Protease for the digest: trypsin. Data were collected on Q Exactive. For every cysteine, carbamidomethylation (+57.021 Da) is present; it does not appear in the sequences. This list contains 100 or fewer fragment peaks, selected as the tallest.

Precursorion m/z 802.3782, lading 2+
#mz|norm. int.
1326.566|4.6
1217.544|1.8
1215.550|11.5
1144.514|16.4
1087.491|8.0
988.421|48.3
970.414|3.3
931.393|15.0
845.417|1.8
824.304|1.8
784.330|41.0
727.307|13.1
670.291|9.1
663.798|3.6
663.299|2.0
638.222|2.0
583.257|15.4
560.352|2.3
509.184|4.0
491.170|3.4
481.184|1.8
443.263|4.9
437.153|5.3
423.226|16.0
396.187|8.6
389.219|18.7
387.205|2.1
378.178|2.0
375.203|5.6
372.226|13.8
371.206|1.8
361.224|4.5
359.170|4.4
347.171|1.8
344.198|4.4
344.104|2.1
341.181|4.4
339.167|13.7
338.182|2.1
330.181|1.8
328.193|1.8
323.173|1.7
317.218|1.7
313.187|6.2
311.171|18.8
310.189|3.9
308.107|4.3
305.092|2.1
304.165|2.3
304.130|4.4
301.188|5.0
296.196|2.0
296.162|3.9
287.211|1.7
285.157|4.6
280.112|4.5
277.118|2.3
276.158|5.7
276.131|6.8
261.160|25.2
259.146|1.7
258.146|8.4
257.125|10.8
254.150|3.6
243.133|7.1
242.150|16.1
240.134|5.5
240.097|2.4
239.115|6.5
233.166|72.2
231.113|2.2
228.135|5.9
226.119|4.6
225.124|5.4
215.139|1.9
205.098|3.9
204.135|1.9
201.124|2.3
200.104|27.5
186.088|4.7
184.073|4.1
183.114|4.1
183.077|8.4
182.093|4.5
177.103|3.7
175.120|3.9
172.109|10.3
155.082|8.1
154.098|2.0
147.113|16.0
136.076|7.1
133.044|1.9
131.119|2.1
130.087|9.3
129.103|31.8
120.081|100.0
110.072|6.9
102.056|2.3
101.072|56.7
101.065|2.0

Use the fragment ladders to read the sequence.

Precursor m/z 802.3782 at 2+ works out to 1602.742 Da neutral mass.

y ladder as read from the C-terminus, with water plus a proton (19.018) as the base:
y1 147.113: +128.095 = K
y2 276.158: +129.045 = E
y3 423.226: +147.068 = F
y4 583.257: +160.031 = C(+57.02)
y5 670.291: +87.034 = S
y6 727.307: +57.016 = G
y7 784.330: +57.023 = G
y8 931.393: +147.063 = F
y9 988.421: +57.028 = G
y10 1087.491: +99.070 = V
y11 1144.514: +57.023 = G
y12 1215.550: +71.036 = A
Delta mass, final y ion to intact peptide (MH+): 388.20 = residues not identified by this step

The b-ion series, read from the N-terminus, with a start of 1.007 (one proton):
b2 261.160: +260.153 = a gap that may be F + L/I (this step gives no order)
b3 389.219: +128.059 = Q

The steps fix [260.153]QAGVGFGGSCFEK, where a mass stands for residues that they leave open.

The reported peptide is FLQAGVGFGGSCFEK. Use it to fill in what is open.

FL accounts for the 260.153 gap (calc. 260.152).
The peptide's calculated mass is 1602.750 Da.

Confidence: 0.99
Labelled peaks:
147.11	y1
276.16	y2
423.23	y3
583.26	y4
670.29	y5
727.31	y6
784.33	y7
931.39	y8
988.42	y9
1087.49	y10
1144.51	y11
1215.55	y12
261.16	b2
389.22	b3
129.10	y1-H2O
130.09	y1-NH3
258.15	y2-H2O
970.41	y9-H2O
663.30	y13-H2O++
663.80	y13-NH3++
371.21	b3-H2O
233.17	a2
361.22	a3
172.11	int QA-CO
177.10	int GF-CO
200.10	int QA
205.10	int GF
228.14	int AGV
242.15	int LQ
257.13	int QAG
277.12	int FE
280.11	int CF-CO
285.16	int AGVG
304.17	int VGF
305.09	int GSC
308.11	int CF
313.19	int LQA
437.15	int CFE
101.07	immonium Q
102.06	immonium E
120.08	immonium F
133.04	immonium C(cam)